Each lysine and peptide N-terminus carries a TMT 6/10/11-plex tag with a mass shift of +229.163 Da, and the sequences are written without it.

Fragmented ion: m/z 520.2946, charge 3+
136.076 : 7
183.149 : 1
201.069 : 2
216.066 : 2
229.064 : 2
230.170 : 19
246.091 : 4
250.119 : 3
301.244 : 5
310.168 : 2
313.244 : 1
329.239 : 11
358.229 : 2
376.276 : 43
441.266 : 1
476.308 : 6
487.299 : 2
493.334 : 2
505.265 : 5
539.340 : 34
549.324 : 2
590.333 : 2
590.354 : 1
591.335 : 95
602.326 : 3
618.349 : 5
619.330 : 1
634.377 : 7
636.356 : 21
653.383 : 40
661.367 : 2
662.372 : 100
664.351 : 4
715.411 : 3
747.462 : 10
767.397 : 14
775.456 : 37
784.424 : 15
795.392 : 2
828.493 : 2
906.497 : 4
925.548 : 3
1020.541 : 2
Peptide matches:
1. VFDAIMNYK (0.99)
Modified residues: only the fixed ones
Elemental formula: C67[13C]8H117N13[15N]2O18S
Calculated monoisotopic mass: 1557.8631 Da
Mass error: -0.7 ppm
Matched intensity: 90%
Cleavages seen: 8 of 8
Source protein: Eukaryotic translation elongation factor 2 (eEF2, P13060)
Residues: 286-294
Taxon: Drosophila melanogaster
Measured neutral mass: 1557.862 Da
Residues the ladder does not order: none
Assignments:
136.076 : 7 <Y immonium>
183.149 : 1 <n/a>
201.069 : 2 <n/a>
216.066 : 2 <n/a>
229.064 : 2 <n/a>
230.170 : 19 <intact tag>
246.091 : 4 <int. MN>
250.119 : 3 <n/a>
301.244 : 5 <a1>
310.168 : 2 <n/a>
313.244 : 1 <n/a>
329.239 : 11 <b1>
358.229 : 2 <n/a>
376.276 : 43 <y1>
441.266 : 1 <n/a>
476.308 : 6 <b2>
487.299 : 2 <n/a>
493.334 : 2 <n/a>
505.265 : 5 <n/a>
539.340 : 34 <y2>
549.324 : 2 <n/a>
590.333 : 2 <n/a>
590.354 : 1 <n/a>
591.335 : 95 <b3>
602.326 : 3 <n/a>
618.349 : 5 <n/a>
619.330 : 1 <n/a>
634.377 : 7 <a4>
636.356 : 21 <y3-NH3>
653.383 : 40 <y3>
661.367 : 2 <n/a>
662.372 : 100 <b4>
664.351 : 4 <n/a>
715.411 : 3 <n/a>
747.462 : 10 <a5>
767.397 : 14 <y4-NH3>
775.456 : 37 <b5>
784.424 : 15 <y4>
795.392 : 2 <n/a>
828.493 : 2 <n/a>
906.497 : 4 <b6>
925.548 : 3 <n/a>
1020.541 : 2 <b7>

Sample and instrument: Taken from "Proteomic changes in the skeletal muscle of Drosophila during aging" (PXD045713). This one is from Drosophila melanogaster. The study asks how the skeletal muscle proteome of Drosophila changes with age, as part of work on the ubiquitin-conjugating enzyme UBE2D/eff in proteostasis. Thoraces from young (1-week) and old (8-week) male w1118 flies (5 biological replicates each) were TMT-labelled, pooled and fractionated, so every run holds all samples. Conditions of this sample: run type: fraction series; strain: w1118; material: thorax (skeletal muscle), male; mixed conditions: age 1 week and 8 weeks; fraction: 12. Protein cleavage by trypsin. Spectra were recorded on Orbitrap Fusion using HCD fragmentation.